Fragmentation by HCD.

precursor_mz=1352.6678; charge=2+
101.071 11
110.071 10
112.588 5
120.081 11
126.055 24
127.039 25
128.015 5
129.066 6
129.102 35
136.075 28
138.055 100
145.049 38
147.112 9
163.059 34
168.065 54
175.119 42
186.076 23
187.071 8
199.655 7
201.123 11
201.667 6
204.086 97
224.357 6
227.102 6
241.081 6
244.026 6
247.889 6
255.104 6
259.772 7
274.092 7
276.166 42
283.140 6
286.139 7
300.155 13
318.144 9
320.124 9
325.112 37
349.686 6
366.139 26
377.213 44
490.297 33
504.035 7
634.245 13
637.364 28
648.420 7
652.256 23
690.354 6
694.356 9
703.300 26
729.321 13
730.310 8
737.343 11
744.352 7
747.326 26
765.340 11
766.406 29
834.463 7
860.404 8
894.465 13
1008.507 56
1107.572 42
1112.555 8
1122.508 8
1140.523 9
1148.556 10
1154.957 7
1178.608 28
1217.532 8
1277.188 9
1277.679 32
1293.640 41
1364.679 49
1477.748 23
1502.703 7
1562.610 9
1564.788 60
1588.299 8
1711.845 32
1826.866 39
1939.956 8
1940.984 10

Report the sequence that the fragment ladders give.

Charge 2+ and m/z 1352.6678 put the neutral mass of the precursor at 2703.321 Da.

y-ion series, C-terminus onward, starting at 19.018 (water plus a proton):
y1 175.119: +156.101 = R
y2 276.166: +101.047 = T
y3 377.213: +101.047 = T
y4 490.297: +113.084 = L/I
y5 637.364: +147.067 = F
y6 766.406: +129.042 = E
y7 894.465: +128.059 = Q
y8 1008.507: +114.042 = N
y9 1107.572: +99.065 = V
y10 1178.608: +71.036 = A
y11 1293.640: +115.032 = D
y12 1364.679: +71.039 = A
y13 1477.748: +113.069 = L/I
y14 1564.788: +87.040 = S
y15 1711.845: +147.057 = F
y16 1826.866: +115.021 = D
y17 1939.956: +113.090 = L/I
Step from the final y ion to the whole peptide (MH+): 764.37 = an unassigned stretch

b series, reading in from the N-terminus, initial value a proton (1.007):
b? 652.256: +651.249 = an unassigned stretch
b? 765.340: +113.084 = L/I
b? 1140.523: +375.183 = an unassigned stretch

Sequence with mass gaps: <gap 651.249>LLDFSLADAVNQEFLTTR. Each L may be isoleucine.

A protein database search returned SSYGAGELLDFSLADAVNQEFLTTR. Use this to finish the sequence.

SSYGAGE accounts for the 651.249 gap (calc. 651.250).
Calculated mass 2703.303 Da; observed 2703.321 Da.

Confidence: high
What each peak is:
ion	m/z
Q immonium	101.071
F immonium	120.081
int. GA	129.066
Y immonium	136.075
y_1	175.119
int. GE	187.071
int. SL	201.123
y_2	276.166
int. DAV	286.139
int. GEL	300.155
b_3-18	320.124
y_3	377.213
y_4	490.297
b_7-18	634.245
y_5	637.364
b_7	652.256
a_8	737.343
b_8-18	747.326
b_8	765.340
y_6	766.406
b_9-18	860.404
y_7	894.465
y_8	1008.507
y_9	1107.572
b_11-18	1122.508
b_11	1140.523
y_10	1178.608
y_11	1293.640
y_12	1364.679
y_13	1477.748
y_14	1564.788
y_15	1711.845
y_16	1826.866
y_17	1939.956